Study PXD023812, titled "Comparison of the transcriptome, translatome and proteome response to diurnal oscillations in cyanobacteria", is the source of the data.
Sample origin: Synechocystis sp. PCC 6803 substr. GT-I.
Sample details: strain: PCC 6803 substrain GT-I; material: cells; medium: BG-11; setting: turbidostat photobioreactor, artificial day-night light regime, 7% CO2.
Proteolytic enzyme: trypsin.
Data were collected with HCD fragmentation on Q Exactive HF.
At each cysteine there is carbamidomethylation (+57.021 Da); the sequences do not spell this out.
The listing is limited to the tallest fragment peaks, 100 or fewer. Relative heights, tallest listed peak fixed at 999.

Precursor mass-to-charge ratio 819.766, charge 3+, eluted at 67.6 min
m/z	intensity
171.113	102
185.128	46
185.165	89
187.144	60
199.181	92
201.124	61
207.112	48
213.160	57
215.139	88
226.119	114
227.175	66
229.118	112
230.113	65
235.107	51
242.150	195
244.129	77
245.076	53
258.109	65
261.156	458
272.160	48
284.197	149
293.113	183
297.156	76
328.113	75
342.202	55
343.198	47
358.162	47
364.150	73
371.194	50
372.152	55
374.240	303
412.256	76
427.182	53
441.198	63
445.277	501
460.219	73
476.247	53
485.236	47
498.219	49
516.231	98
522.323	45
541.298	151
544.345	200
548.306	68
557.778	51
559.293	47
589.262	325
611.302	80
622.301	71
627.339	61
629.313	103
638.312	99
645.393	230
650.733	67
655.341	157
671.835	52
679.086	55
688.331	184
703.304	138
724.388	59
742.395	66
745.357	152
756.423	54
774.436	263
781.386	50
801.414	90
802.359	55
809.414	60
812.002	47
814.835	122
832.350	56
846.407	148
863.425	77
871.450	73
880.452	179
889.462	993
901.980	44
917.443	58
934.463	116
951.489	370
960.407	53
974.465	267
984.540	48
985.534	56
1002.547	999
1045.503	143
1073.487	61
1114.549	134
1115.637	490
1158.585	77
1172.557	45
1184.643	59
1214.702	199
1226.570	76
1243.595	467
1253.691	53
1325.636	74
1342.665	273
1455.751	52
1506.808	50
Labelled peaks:
261.156 → y2 +NK
374.240 → y3 +L
445.277 → y4 +A
544.345 → y5 +V
645.393 → y6 +T
774.436 → y7 +E
889.462 → y8 +D
1002.547 → y9 +L
1115.637 → y10 +I
1214.702 → y11 +V
1506.808 → y13 +YE
901.980 → y17^2
171.113 → b2 +GI
284.197 → b3 +L
412.256 → b4 +Q
541.298 → b5 +E
655.341 → b6 +N
809.414 → b8 +PG
880.452 → b9 +A
951.489 → b10 +A
1114.549 → b11 +Y
1243.595 → b12 +E
1342.665 → b13 +V
1455.751 → b14 +I
244.129 → y2-17
756.423 → y7-18
871.450 → y8-18
984.540 → y9-18
638.312 → b6-17
863.425 → b9-17
934.463 → b10-17
1226.570 → b12-17
1325.636 → b13-17
185.128 → AL internal
185.165 → VI-28 internal
199.181 → IL-28 internal
201.124 → TV internal
207.112 → AY-28 internal
213.160 → VI internal
226.119 → PGA internal
227.175 → IL internal
229.118 → EV internal
230.113 → QE-28 internal
235.107 → AY internal
242.150 → LQ internal
245.076 → DE internal
258.109 → QE internal
272.160 → TVA internal
293.113 → YE internal
297.156 → PGAA internal
342.202 → EVI internal
358.162 → LDE internal
364.150 → AYE internal
371.194 → LQE internal
372.152 → QEN internal
460.219 → PGAAY internal
485.236 → LQEN internal
589.262 → PGAAYE internal
Match: GILQENPGAAYEVILDETVALNK
ID confidence: 0.99
Modified residues: none
Formula: C109H177N27O37
Theoretical neutral mass: 2456.2799 Da
Explained intensity: 75%
Cleavages seen: 19 of 22
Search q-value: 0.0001
Source protein: Cyanophycin synthetase (cphA, P73833)
Neutral mass: 2456.276 Da